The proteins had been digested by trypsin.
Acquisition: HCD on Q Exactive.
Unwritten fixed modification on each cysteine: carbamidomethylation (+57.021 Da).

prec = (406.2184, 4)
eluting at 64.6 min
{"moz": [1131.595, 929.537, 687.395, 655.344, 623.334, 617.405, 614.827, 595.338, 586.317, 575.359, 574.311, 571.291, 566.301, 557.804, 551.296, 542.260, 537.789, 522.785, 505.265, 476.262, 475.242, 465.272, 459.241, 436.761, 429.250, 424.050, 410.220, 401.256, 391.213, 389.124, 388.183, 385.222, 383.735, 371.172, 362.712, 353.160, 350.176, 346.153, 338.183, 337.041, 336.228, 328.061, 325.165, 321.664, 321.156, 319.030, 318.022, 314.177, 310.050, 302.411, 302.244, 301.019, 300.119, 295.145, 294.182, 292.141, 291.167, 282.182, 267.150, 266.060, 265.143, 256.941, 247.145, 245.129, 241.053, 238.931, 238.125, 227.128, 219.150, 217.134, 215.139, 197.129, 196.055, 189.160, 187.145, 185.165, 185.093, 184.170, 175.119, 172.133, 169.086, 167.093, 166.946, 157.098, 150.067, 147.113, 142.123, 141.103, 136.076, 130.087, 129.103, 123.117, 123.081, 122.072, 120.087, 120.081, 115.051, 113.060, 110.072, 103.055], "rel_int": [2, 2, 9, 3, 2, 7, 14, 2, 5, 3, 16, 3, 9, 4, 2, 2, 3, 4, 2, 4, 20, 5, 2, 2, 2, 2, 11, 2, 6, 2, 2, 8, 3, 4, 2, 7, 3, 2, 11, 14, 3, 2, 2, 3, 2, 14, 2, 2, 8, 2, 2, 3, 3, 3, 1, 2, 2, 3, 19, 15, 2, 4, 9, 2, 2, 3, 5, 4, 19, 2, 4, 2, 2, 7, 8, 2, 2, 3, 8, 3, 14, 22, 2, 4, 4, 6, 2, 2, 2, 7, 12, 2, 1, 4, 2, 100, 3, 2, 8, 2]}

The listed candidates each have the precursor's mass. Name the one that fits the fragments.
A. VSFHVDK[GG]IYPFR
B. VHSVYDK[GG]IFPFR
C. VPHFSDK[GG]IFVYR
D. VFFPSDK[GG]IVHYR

D, which is VFFPSDK[GG]IVHYR. Looking at matched b and y ions, we get 1 for A, 2 for B, 3 for C and 15 for D.

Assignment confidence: near certain
Assigned peaks: 110.07 [H immonium] | 120.08 [F immonium] | 136.08 [Y immonium] | 157.10 [internal PS-CO] | 175.12 [y1+] | 185.09 [internal PS] | 217.13 [internal FP-CO] | 219.15 [a2+] | 238.13 [y3++] | 245.13 [internal FP] | 247.15 [b2+] | 267.15 [internal FF-CO] | 295.15 [internal FF] | 300.12 [internal PSD] | 321.16 [y2-NH3+] | 338.18 [y2+] | 410.22 [y9+++] | 459.24 [y10+++] | 465.27 [y6++] | 475.24 [y3+] | 522.79 [y7++] | 542.26 [internal PSDK[GG]] | 566.30 [y8++] | 574.31 [y4+] | 614.83 [y9++] | 655.34 [internal PSDK[GG]I] | 687.40 [y5+] | 929.54 [y6+] | 1131.60 [y8+]